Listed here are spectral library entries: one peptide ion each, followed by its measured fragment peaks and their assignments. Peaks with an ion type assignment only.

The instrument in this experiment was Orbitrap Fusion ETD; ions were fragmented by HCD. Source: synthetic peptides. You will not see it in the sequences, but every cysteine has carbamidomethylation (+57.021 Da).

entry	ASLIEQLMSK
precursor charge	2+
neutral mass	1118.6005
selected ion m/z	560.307
M/Z	Intensity [%]	Ion
129.102	5	y1-H2O
130.086	3	y1-NH3
131.081	8	a2
147.113	6	y1
159.076	10	b2
173.128	9	int(SL-CO)
199.180	21	int(LI-CO)
201.123	7	int(SL)
215.139	2	int(IE-CO)
216.135	2	y2-H2O
217.135	2	int(LM-CO)
227.175	8	int(LI)
234.145	16	y2
242.149	2	int(QL)
243.135	4	int(IE)
244.166	2	a3
245.130	1	int(LM)
254.149	52	b3-H2O
258.108	3	int(EQ)
272.160	15	b3
314.208	2	int(SLI)
353.181	4	int(IEQ-H2O)
357.249	6	a4
365.185	17	y3
371.191	10	int(IEQ)
373.191	2	int(QLM)
385.243	5	b4
424.730	6	y7^2
443.251	1	int(SLIE)
478.269	10	y4
481.270	5	y8^2
484.284	3	int(LIEQ)
502.232	3	int(EQLM)
551.297	2	parent-H2O^2
588.316	4	y5-H2O
589.301	5	y5-NH3
606.327	21	y5
642.348	2	b6
717.359	12	y6-H2O
718.345	3	y6-NH3
735.370	100	y6
755.424	2	b7
831.426	2	y7-NH3
848.454	75	y7
961.539	21	y8
1048.577	5	y9
Confidence: almost certain

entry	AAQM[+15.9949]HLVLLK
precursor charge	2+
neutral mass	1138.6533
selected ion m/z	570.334
M/Z	Intensity [%]	Ion
101.071	27	Q immonium
101.107	5	K immonium
110.071	7	H immonium
115.087	22	a2
129.102	69	y1-H2O
130.086	34	y1-NH3
143.081	21	b2
147.113	84	y1
200.103	4	int(AQ)
213.159	2	int(LV)
242.186	8	y2-H2O
251.151	5	int(HL)
260.196	53	y2
271.140	25	b3
326.243	2	int(LVL)
350.218	3	int(HLV)
361.751	5	y6^2
373.281	40	y3
384.197	6	b7^2
418.175	9	b4
435.268	7	y7^2
440.738	6	b8^2
463.304	6	int(HLVL)
467.299	13	y8-CH4SO^2
472.348	24	y4
490.784	47	y8-NH3^2
497.256	7	int(M[+15.9949]HLV)
499.297	16	y8^2
502.814	17	y9-CH4SO^2
527.239	10	a5
534.814	42	y9^2
538.334	100	parent-CH4SO^2
555.234	18	b5
585.433	18	y5
604.319	14	b6-CH4SO
640.323	12	a6
668.317	35	b6
703.385	20	b7-CH4SO
722.493	40	y6
739.394	9	a7
767.385	58	b7
805.528	29	y7-CH4SO
816.471	23	b8-CH4SO
817.461	4	b8-CH4SO isotope
852.475	7	a8
869.528	24	y7
880.470	55	b8
929.556	10	b9-CH4SO
933.586	9	y8-CH4SO
980.555	6	y8-NH3
993.550	20	b9
997.584	9	y8
Confidence: almost certain

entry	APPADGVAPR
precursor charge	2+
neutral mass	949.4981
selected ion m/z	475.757
M/Z	Intensity [%]	Ion
141.102	38	a2
167.117	1	int(PP-CO)
169.097	24	b2
175.118	1	y1
195.112	4	int(PP)
255.144	2	y2-NH3
266.149	3	b3
272.170	2	y2
284.124	1	int(PAD)
337.188	1	b4
343.209	3	y3
381.175	1	int(PPAD)
391.711	17	y8^2
425.252	1	y4-NH3
440.237	61	y9^2
499.298	15	y5
608.304	1	b7
614.325	9	y6
685.361	9	y7
764.397	1	y8-H2O
765.388	1	y8-NH3
782.414	100	y8
Confidence: almost certain

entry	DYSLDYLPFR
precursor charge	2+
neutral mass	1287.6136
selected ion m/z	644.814
M/Z	Intensity [%]	Ion
136.076	5	Y immonium
251.103	100	a2
279.097	13	b2
348.119	29	b3-H2O
366.128	12	b3
419.237	49	y3
532.324	30	y4
695.390	45	y5
810.416	66	y6
923.495	30	y7
1010.527	54	y8
Confidence: almost certain

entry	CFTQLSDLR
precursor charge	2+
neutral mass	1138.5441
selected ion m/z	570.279
M/Z	Intensity [%]	Ion
101.071	1	Q immonium
120.081	10	F immonium
133.043	11	a1
175.119	9	y1
212.103	2	int(TQ-H2O)
230.113	6	int(TQ)
271.175	1	y2-NH3
280.111	91	a2
288.202	66	y2
308.106	25	b2
343.200	1	int(TQL)
391.143	9	b3-H2O
403.229	6	y3
407.724	2	y7-H2O^2
409.153	19	b3
481.258	2	y8-H2O^2
490.261	26	y4
519.202	4	b4-H2O
520.190	1	b4-NH3
537.213	4	b4
561.274	13	parent-H2O^2
603.345	36	y5
632.288	1	b5-H2O
650.294	2	b5
713.395	3	y6-H2O
714.376	9	y6-NH3
715.389	1	y6-NH3 isotope
731.404	33	y6
832.451	100	y7
834.349	3	b7-H2O
979.524	11	y8
Confidence: almost certain